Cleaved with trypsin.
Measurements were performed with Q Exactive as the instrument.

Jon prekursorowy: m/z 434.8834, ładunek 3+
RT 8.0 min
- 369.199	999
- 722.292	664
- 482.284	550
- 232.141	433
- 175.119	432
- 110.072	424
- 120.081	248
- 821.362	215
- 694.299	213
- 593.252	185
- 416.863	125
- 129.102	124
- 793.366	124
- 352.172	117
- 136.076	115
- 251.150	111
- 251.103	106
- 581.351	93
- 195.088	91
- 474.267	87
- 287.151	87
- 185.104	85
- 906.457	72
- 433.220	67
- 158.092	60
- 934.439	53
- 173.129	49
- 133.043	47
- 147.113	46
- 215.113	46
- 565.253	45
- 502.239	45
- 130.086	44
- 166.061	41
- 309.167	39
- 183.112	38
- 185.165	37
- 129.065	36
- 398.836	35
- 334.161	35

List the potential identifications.
FREC[Carbamidomethyl]EVIHGR (confidence 99%)

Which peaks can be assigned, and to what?
110.07 → H immonium
120.08 → F immonium
133.04 → C(cam) immonium
158.09 → y1-NH3
175.12 → y1
185.10 → y3²⁺
195.09 → HG internal
215.11 → y2-NH3
232.14 → y2
251.15 → IH internal
287.15 → b2-NH3
352.17 → y3-NH3
369.20 → y3
433.22 → b3
482.28 → y4
565.25 → a4
581.35 → y5
593.25 → b4
694.30 → a5
722.29 → b5
793.37 → a6
821.36 → b6
906.46 → a7
934.44 → b7

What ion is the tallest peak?
The ion y3 gives the peak at m/z 369.199; it corresponds to the last 3 residues (HGR), charge 1+.

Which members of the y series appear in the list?
y1, y2, y3, y4 and y5.

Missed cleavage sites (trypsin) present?
1: after R2.